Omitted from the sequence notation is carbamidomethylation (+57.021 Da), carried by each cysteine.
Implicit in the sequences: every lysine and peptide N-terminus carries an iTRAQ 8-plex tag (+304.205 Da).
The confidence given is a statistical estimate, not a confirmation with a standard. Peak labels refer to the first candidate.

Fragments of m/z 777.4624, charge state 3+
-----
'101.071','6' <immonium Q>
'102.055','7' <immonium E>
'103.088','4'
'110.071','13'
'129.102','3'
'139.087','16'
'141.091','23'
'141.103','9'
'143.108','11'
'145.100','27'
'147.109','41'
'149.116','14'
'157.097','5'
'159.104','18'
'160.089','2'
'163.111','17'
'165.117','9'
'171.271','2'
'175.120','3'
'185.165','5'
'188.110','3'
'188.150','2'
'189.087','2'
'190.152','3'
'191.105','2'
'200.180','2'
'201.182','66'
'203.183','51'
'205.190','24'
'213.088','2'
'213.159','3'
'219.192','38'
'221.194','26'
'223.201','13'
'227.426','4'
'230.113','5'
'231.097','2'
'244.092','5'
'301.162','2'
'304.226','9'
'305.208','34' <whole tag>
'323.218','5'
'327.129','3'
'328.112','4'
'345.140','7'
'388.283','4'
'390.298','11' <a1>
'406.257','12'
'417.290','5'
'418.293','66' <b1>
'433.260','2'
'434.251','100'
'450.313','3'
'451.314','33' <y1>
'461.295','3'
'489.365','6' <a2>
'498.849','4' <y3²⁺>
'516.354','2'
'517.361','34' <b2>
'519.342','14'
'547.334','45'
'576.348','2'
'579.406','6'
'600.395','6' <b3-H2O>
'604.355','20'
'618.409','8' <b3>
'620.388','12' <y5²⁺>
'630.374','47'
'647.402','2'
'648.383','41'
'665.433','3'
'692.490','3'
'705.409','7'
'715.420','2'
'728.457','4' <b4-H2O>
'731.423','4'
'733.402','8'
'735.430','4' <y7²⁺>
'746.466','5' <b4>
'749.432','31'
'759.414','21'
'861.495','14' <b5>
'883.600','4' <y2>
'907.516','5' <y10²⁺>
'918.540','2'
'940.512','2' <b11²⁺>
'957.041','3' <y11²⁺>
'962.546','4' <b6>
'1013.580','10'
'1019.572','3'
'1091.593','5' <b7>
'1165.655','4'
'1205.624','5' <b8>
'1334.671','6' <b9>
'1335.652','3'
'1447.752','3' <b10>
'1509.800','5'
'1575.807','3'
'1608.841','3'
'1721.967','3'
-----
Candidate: LVTQDTENELKK (high)
Modified residues: only the fixed ones
Chemical formula: C81[13C]21H176N25[15N]3O32
Error: +1.4 ppm
Matched intensity: 24%
Backbone bonds with an ion: 11 of 11
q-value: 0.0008
Order taken from the database: none

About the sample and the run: Sample: Capra hircus. Protease: trypsin. The instrument in this experiment was Q Exactive HF.